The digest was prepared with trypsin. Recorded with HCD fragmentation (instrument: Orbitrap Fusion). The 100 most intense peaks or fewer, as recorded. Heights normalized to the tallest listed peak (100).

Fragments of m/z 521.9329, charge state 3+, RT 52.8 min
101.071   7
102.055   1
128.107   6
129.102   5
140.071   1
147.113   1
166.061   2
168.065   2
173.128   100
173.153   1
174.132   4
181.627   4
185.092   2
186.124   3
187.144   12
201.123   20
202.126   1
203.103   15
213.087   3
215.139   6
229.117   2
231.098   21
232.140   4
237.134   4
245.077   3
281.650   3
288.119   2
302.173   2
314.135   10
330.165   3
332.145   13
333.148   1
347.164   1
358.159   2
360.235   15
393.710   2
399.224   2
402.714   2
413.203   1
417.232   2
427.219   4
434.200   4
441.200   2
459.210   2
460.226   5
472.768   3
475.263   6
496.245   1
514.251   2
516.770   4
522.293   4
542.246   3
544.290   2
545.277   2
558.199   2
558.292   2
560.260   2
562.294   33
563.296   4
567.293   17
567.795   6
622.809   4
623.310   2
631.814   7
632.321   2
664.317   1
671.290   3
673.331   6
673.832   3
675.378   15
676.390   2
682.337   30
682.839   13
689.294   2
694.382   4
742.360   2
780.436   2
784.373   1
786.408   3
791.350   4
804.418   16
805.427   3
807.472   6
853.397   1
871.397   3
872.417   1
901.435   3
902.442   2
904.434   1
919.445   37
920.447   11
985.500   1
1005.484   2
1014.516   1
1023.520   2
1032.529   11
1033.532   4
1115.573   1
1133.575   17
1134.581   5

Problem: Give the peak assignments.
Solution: 173.128 is a2 | 919.445 is y8 | 562.294 is y5 | 682.337 is y12++ | 231.098 is TE internal | 201.123 is b2 | 567.293 is y10++ | 1133.575 is y10 | 804.418 is y7 | 675.378 is y6 | 203.103 is TE-CO internal | 360.235 is y3 | 682.839 is y12++ 13C | 332.145 is TET internal | 187.144 is TI-CO internal | 1032.529 is y9 | 920.447 is y8 13C | 314.135 is TET-H2O internal | 631.814 is y11++ | 673.331 is y12-H2O++ | 567.795 is y10++ 13C | 475.263 is y4 | 215.139 is TI internal | 1134.581 is y10 13C | 460.226 is y8++ | 129.102 is y1-H2O | 563.296 is y5 13C | 516.770 is y9++ | 1033.532 is y9 13C | 174.132 is a2 13C | 622.809 is y11-H2O++ | 786.408 is y7-H2O | 213.087 is TE-H2O internal | 281.650 is y5++ | 871.397 is b8-H2O | 245.077 is DE internal | 330.165 is VTE internal | 673.832 is y12-H2O++ 13C | 805.427 is y7 13C | 901.435 is y8-H2O | 229.117 is ID internal | 459.210 is ETID internal | 902.442 is y8-H2O 13C | 402.714 is y7++ | 558.292 is y10-H2O++ | 514.251 is b5-H2O | 742.360 is b7-H2O | 358.159 is IDE internal | 632.321 is y11++ 13C | 623.310 is y11-H2O++ 13C | 393.710 is y7-H2O++ | 302.173 is b3 | 1014.516 is y9-H2O | 1115.573 is y10-H2O | 333.148 is TET internal 13C | 202.126 is b2 13C | 147.113 is y1 | 413.203 is b4-H2O | 102.055 is Imm-E

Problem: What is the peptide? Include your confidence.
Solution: TVTETIDEISDGRK
Match confidence: 99%

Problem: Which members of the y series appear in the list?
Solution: y1, y3, y4, y5, y6, y7, y8, y9, y10, y11 and y12.

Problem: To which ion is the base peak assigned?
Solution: Identity of m/z 173.128: a2 - the first 2 residues (TV), charge 1+, minus CO.

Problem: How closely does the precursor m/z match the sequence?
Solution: theoretical_mz=521.9335; error=-1.2 ppm.